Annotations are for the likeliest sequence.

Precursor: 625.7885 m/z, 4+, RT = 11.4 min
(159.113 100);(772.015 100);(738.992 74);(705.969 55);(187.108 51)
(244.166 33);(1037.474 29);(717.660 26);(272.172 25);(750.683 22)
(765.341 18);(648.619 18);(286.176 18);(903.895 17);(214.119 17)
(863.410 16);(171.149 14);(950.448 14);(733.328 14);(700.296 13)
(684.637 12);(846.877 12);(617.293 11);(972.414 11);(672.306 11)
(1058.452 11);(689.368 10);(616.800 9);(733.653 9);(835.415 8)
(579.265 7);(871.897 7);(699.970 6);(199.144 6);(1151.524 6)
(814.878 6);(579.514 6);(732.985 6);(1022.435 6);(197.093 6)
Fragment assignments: y_2 +PR = 272.17, y_12(2+) = 672.31, y_14(2+) +GE = 765.34, y_15(2+) +Y = 846.88, y_16(2+) +N = 903.90, y_17(3+) +H = 648.62, y_19(2+) +GD = 1058.45, y_19(3+) = 705.97, y_20(3+) +V = 738.99, y_21(3+) +V = 772.02, b_2 +SV = 187.11, b_3 +V = 286.18, b_11(2+) = 579.27, y_15-CH4SO(2+) = 814.88, y_16-CH4SO(2+) = 871.90, a_2 = 159.11, int VV-CO = 171.15, int VV = 199.14
Likeliest peptide: SVVVGDHNYGEGSSREHAAM(+15.99)EPR (90%)
Molecular formula: C102H158N34O38S; Calculated mass: 2499.1197 Da; Error: +2.1 ppm; Protein: Aconitate hydratase A (Celly_0466, F0R9H9); Location: 631-653; Organism: Cellulophaga lytica

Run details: Species in the dataset: Cellulophaga lytica and Pseudosulfitobacter pseudonitzschiae. Enzymatic digestion was performed using trypsin. Acquisition details: instrument Orbitrap Exploris 480, fragmentation HCD.